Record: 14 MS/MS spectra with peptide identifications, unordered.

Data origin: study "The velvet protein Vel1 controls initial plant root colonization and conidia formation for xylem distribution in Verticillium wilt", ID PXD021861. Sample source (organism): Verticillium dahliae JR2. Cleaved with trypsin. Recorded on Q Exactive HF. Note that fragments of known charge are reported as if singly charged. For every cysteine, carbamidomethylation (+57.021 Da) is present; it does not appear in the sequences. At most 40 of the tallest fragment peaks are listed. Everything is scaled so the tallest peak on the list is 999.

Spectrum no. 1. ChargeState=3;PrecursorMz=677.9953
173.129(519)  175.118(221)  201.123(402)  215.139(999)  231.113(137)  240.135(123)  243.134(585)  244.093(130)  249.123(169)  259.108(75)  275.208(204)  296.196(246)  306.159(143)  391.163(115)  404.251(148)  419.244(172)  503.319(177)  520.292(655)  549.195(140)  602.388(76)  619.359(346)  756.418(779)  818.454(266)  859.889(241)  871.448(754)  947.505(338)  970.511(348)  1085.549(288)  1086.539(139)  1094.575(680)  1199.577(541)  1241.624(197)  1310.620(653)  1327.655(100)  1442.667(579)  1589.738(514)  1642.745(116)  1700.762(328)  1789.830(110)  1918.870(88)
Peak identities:
ion	m/z
y1 +R	175.12
y2 +M	306.16
y3 +L	419.24
y4 +T	520.29
y5 +V	619.36
y6 +H	756.42
y7 +D	871.45
y8 +V	970.51
y9 +D	1085.55
y10 +N	1199.58
y11 +Q	1327.66
y12 +D	1442.67
y13 +F	1589.74
y14^2 +E	859.89
y16 +SI	1918.87
b2 +LS	201.12
y11-17	1310.62
y14-18	1700.76
b3-18	296.20
a2	173.13
int. TL	215.14
int. IE	243.13
int. DQ	244.09
int. FDQ	391.16
Best hit: LSIEFDQNDVDHVTLMR
Match probability: 99%
Precursor error: -4.5 ppm
Matched intensity: 76%
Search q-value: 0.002
From protein: Activator of Hsp90 ATPase AHSA1-like N-terminal domain-containing protein (BJF96_g2998, A0A2J8EUH5)
Taxon: Verticillium dahliae
Observed mass: 2030.964 Da
Order taken from the database: none

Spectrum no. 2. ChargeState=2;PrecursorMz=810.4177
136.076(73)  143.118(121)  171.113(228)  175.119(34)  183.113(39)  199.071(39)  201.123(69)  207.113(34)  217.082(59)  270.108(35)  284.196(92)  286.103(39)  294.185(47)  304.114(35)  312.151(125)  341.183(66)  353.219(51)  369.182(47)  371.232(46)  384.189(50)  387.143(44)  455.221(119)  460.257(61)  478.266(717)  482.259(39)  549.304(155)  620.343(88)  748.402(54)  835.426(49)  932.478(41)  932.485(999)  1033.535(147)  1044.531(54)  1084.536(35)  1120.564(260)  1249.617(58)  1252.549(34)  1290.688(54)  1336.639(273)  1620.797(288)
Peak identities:
ion	m/z
y2 +FK	294.19
y4 +PS	478.27
y5 +A	549.30
y6 +A	620.34
y8 +GA	748.40
y9 +S	835.43
y10 +P	932.49
y11 +T	1033.54
y12 +S	1120.56
y13 +E	1249.62
y14 +S	1336.64
b2 +AV	171.11
b3 +I	284.20
b4 +S	371.23
y4-18	460.26
b4-18	353.22
b5-18	482.26
a2	143.12
int. IS-18	183.11
int. SE-18	199.07
int. IS	201.12
int. SE	217.08
int. SES-18	286.10
int. SES	304.11
int. PSGAA	384.19
Best hit: AVISESTPSGAAAPSFK
Match probability: 99%
Precursor error: +0.4 ppm
Matched intensity: 78%
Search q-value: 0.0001
From protein: Tctex-1 family protein (BJF96_g7085, A0A2J8BXW4)
Taxon: Verticillium dahliae
Observed mass: 1618.821 Da
Order taken from the database: A1-V2, G10-A11, P14-S15, F16-K17

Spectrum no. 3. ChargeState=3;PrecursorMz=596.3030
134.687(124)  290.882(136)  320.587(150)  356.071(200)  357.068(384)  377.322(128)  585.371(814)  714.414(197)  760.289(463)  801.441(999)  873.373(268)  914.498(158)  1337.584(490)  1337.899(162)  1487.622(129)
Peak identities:
ion	m/z
y5	585.37
y6 +E	714.41
y7 +S	801.44
b7	760.29
b8 +L	873.37
Best hit: HSDDFTGLISEPVTLR
Match probability: 90%
Precursor error: -1.4 ppm
Matched intensity: 57%
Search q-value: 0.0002
From protein: Nap family protein (BJF96_g1478, A0A2J8F2Q3)
Taxon: Verticillium dahliae
Observed mass: 1785.887 Da
Order taken from the database: H1-G7, P12-R16

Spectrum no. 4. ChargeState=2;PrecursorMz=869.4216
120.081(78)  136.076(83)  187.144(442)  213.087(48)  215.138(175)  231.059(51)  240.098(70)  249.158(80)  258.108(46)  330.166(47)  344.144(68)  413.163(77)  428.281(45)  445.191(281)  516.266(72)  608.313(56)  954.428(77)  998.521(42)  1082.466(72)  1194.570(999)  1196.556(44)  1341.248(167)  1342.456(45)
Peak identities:
ion	m/z
y10	1194.57
b2 +TL	215.14
b3 +D	330.17
b4 +D	445.19
a2	187.14
int. PD	213.09
int. DD	231.06
int. LDD	344.14
imm F	120.08
Best hit: TLDDVPDINFSSWTK
Match probability: 90%
Precursor error: +1.7 ppm
Matched intensity: 69%
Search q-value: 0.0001
Observed mass: 1736.829 Da
Order taken from the database: T1-L2, P6-K15

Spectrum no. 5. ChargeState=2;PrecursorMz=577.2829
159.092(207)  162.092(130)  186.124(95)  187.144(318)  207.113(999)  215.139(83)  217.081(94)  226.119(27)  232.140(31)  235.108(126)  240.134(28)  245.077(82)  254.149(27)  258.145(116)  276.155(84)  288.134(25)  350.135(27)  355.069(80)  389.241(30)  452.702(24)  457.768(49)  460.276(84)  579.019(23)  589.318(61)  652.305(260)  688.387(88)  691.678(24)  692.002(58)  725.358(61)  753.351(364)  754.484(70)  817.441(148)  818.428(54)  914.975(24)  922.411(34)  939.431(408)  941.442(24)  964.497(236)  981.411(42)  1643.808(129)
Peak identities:
ion	m/z
y2 +GR	232.14
y6	652.31
y7 +T	753.35
y8 +W	939.43
b2 +TL	215.14
y8-17	922.41
a2	187.14
imm W	159.09
Best hit: TLWTGSFEGR
Match probability: 90%
Precursor error: -4.4 ppm
Matched intensity: 35%
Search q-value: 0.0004
Observed mass: 1152.551 Da
Order taken from the database: T1-L2, G5-E8, G9-R10

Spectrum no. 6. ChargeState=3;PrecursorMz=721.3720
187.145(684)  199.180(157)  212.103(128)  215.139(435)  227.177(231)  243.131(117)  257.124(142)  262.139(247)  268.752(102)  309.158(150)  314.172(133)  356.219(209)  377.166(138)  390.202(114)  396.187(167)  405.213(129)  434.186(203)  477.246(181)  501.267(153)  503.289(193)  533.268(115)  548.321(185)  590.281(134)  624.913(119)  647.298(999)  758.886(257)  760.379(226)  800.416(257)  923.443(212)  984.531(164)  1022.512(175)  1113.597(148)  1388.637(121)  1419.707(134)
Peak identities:
ion	m/z
y2 +DK	262.14
y3 +D	377.17
y4 +G	434.19
y6 +GV	590.28
y7 +G	647.30
y8 +L	760.38
y9 +Y	923.44
y10 +V	1022.51
y14	1419.71
y15^2 +P	758.89
b3 +GAQ	257.12
b5 +YL	533.27
int. LL-28	199.18
int. PN	212.10
int. LL	227.18
int. PPNS	396.19
int. QYL	405.21
Best hit: GAQYLLPPNSVVYLGGVGDDK
Match probability: 90%
Precursor error: -5.3 ppm
Matched intensity: 52%
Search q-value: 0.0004
Observed mass: 2161.094 Da
Order taken from the database: G1-Q3, Y4-L5, P8-V11, G16-V17, D20-K21

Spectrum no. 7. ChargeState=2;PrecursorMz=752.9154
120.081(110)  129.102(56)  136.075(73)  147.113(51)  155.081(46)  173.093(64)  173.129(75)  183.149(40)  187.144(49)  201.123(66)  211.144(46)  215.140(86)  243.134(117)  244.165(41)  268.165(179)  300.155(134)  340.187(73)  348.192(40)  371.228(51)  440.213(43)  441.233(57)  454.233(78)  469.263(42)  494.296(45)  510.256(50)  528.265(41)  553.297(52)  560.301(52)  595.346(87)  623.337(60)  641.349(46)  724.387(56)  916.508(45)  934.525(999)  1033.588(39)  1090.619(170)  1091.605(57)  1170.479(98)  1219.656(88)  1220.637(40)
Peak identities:
ion	m/z
y1 +K	147.11
y4 +SLF	494.30
y5 +T	595.35
y6 +E	724.39
y8 +PL	934.53
y9 +V	1033.59
y10 +G	1090.62
y11 +E	1219.66
b2 +AT	173.09
y1-18	129.10
y8-18	916.51
b2-18	155.08
b3-18	268.17
b5-18	454.23
b6-18	553.30
int. SL-28	173.13
int. PL-28	183.15
int. TL-28	187.14
int. SL	201.12
int. PL	211.14
int. TL	215.14
int. LE	243.13
int. LEG	300.16
int. PLE	340.19
int. SLF	348.19
int. PLET	441.23
int. PLETS	528.27
int. PLETSL	641.35
imm F	120.08
Best hit: ATLEGVPLETSLFK
Match probability: 99%
Precursor error: -1.5 ppm
Matched intensity: 83%
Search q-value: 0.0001
From protein: 37S ribosomal protein S35 (BJF96_g9462, A0A2J8EA56)
Taxon: Verticillium dahliae
Observed mass: 1503.816 Da
Order taken from the database: A1-T2, P7-L8, S11-F13

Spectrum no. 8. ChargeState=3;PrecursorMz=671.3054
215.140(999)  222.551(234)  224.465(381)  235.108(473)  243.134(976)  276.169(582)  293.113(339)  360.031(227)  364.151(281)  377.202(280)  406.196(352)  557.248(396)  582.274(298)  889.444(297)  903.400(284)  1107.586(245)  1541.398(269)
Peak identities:
ion	m/z
y3 +KET	377.20
y7	903.40
b2 +IE	243.13
b3 +Y	406.20
a2	215.14
int. YA	235.11
int. FK	276.17
int. EY	293.11
int. EYA	364.15
Best hit: IEYAVEESTSSYEFKET
Match probability: 90%
Precursor error: -0.1 ppm
Matched intensity: 66%
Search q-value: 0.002
Observed mass: 2010.894 Da
Order taken from the database: I1-E2, A4-S10, S11-F14, K15-T17

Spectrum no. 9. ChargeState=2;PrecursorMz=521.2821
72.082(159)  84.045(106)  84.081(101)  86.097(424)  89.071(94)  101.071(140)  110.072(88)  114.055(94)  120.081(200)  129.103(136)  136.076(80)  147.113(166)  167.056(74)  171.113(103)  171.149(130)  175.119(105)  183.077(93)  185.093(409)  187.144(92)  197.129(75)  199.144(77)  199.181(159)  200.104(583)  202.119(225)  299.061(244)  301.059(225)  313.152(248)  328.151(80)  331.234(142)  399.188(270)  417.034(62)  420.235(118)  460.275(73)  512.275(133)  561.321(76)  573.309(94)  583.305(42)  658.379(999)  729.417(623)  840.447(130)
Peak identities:
ion	m/z
y1 +K	147.11
y3 +AL	331.23
y4 +E	460.28
y5 +T	561.32
y6 +P	658.38
y7 +A	729.42
b1 +[+42.0106]-A	114.06
b2 +A	185.09
b3 +Q	313.15
y1-18	129.10
y8-17	840.45
y8-18^2	420.24
precursor-18^2	512.28
int. AQ	200.10
int. PTE	328.15
int. APTE	399.19
imm E-18	84.05
imm K-17	84.08
imm L/I	86.10
imm Q	101.07
Best hit: [+42.0106]-AAQAPTEALK
Match probability: 99%
Precursor error: -0.6 ppm
Matched intensity: 68%
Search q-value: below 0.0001
From protein: Methionine aminopeptidase 2 (BJF96_g3841, A0A2J8ELI3)
Taxon: Verticillium dahliae
Observed mass: 1040.550 Da
Order taken from the database: A8-L9

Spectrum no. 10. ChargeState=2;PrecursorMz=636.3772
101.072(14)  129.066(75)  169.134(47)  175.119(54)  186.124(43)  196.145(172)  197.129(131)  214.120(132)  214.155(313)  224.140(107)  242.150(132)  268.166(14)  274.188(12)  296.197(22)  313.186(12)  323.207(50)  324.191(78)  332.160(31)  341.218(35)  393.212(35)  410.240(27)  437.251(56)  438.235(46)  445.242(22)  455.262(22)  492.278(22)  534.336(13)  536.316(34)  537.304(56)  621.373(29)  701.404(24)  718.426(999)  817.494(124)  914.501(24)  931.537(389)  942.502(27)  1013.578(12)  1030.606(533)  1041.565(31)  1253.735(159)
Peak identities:
ion	m/z
y1 +R	175.12
y2 +V	274.19
y4 +FI	534.34
y5 +S	621.37
y6 +P	718.43
y7 +V	817.49
y8 +N	931.54
y9 +V	1030.61
b2 +QI	242.15
b3 +V	341.22
b4 +N	455.26
y6-17	701.40
y9-17	1013.58
b2-18	224.14
b3-18	323.21
b3-17	324.19
b4-18	437.25
b4-17	438.24
b5-18	536.32
b5-17	537.30
a1	101.07
a2	214.16
int. VP-28	169.13
int. VN-28	186.12
int. VP	197.13
int. VN	214.12
int. VNV	313.19
int. PSF	332.16
int. VNVP	410.24
int. PSFI	445.24
Best hit: QIVNVPSFIVR
Match probability: 99%
Precursor error: +0.1 ppm
Matched intensity: 86%
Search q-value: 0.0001
From protein: Uncharacterized protein (BJF96_g8704, A0A2J8BT39)
Taxon: Verticillium dahliae
Observed mass: 1270.740 Da
Order taken from the database: Q1-I2, F8-I9

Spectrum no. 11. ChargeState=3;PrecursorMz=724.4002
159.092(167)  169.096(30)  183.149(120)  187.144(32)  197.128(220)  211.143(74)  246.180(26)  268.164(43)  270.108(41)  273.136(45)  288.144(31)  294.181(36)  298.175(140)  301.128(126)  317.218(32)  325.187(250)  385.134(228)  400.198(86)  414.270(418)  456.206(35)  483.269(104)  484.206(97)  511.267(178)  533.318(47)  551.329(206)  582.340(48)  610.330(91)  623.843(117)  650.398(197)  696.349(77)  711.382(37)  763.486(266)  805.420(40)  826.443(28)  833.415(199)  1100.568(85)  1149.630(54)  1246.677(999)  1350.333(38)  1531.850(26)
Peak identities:
ion	m/z
y2 +VK	246.18
y3 +A	317.22
y4 +P	414.27
y5 +H	551.33
y6 +V	650.40
y7 +I	763.49
y11	1149.63
y12 +P	1246.68
y12^2	623.84
b7	826.44
b2-18	197.13
b3-18	298.18
a2	187.14
int. PA	169.10
int. PI-28	183.15
int. PI	211.14
int. PAV	268.16
int. PGD	270.11
int. NW-28	273.14
int. NW	301.13
int. PIN	325.19
int. PGDD	385.13
int. NWV	400.20
int. PGDDV	484.21
int. PINW	511.27
int. PINWV	610.33
imm W	159.09
Best hit: ITTPINWVPGDDVIVHPAVK
Match probability: 99%
Precursor error: +0.1 ppm
Matched intensity: 84%
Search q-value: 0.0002
From protein: Thioredoxin domain-containing protein (BJF96_g930, A0A2J8EDF3)
Taxon: Verticillium dahliae
Observed mass: 2170.179 Da
Order taken from the database: I1-W7, G10-V13, V19-K20

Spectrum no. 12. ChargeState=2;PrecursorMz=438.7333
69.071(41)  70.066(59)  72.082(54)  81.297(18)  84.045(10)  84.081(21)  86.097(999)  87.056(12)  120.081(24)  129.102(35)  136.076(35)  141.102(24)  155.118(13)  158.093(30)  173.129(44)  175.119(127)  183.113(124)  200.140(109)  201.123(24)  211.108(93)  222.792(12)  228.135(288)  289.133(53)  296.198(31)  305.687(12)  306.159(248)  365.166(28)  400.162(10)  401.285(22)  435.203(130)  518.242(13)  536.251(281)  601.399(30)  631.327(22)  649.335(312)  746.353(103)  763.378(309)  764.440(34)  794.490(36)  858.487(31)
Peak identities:
ion	m/z
y1 +R	175.12
y2 +M	306.16
y3 +E	435.20
y4 +T	536.25
y5 +L	649.34
y6 +N	763.38
b2 +IN	228.14
y1-17	158.09
y2-17	289.13
y4-18	518.24
y5-18	631.33
y6-17	746.35
b2-17	211.11
a2	200.14
imm E-18	84.05
imm L/I	86.10
imm N	87.06
Best hit: INLTEMR
Match probability: 99%
Precursor error: -1.6 ppm
Matched intensity: 80%
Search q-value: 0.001
Observed mass: 875.452 Da
Order taken from the database: none

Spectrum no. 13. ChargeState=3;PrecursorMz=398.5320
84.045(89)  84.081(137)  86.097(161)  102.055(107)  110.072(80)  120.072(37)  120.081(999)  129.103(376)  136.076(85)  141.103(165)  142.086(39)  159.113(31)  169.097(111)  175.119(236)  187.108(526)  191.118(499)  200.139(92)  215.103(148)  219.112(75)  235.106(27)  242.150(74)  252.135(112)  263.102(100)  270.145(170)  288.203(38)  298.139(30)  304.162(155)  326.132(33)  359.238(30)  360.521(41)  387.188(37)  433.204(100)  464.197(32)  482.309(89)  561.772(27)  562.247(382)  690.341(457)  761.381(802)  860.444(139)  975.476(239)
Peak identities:
ion	m/z
y1 +R	175.12
y2 +E	304.16
y4 +EE	562.25
y5 +K	690.34
y7 +VA	860.44
y8 +D	975.48
y9^2 +F	561.77
b2 +AF	219.11
b4 +DV	433.20
b7 +AKE	761.38
a2	191.12
int. DV-28	187.11
int. AK	200.14
int. DV	215.10
int. FD-28	235.11
int. FD	263.10
int. KEE	387.19
imm E-18	84.05
imm K-17	84.08
imm E	102.06
imm F	120.08
Best hit: AFDVAKEEER
Match probability: 99%
Precursor error: +1.5 ppm
Matched intensity: 76%
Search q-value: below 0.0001
Observed mass: 1192.574 Da
Order taken from the database: none

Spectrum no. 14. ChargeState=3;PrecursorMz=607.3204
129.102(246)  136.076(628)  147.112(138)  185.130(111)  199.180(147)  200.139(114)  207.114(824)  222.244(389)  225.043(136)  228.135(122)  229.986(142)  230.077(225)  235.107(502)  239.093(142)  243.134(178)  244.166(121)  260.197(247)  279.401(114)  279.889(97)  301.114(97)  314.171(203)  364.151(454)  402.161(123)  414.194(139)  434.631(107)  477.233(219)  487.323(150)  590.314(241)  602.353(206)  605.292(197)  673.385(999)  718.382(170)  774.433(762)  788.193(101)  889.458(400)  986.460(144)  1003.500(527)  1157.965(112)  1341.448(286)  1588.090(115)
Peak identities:
ion	m/z
y1 +K	147.11
y2 +L	260.20
y4 +NL	487.32
y4^2	244.17
y5 +D	602.35
y6 +A	673.39
y7 +T	774.43
y8 +D	889.46
y9 +N	1003.50
b2 +YA	235.11
b3 +E	364.15
b4 +L	477.23
b5 +I	590.31
b7 +AG	718.38
y1-18	129.10
y9-17	986.46
a2	207.11
int. NL-28	200.14
int. NL	228.14
int. ND	230.08
int. EL	243.13
int. ADN	301.11
int. AEL	314.17
int. NDTA	402.16
int. ADNL	414.19
imm Y	136.08
Best hit: YAELIAGVNDTADNLLK
Match probability: 99%
Precursor error: +1.7 ppm
Matched intensity: 79%
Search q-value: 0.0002
Observed mass: 1818.939 Da
Order taken from the database: Y1-A2, A6-G7, N14-L15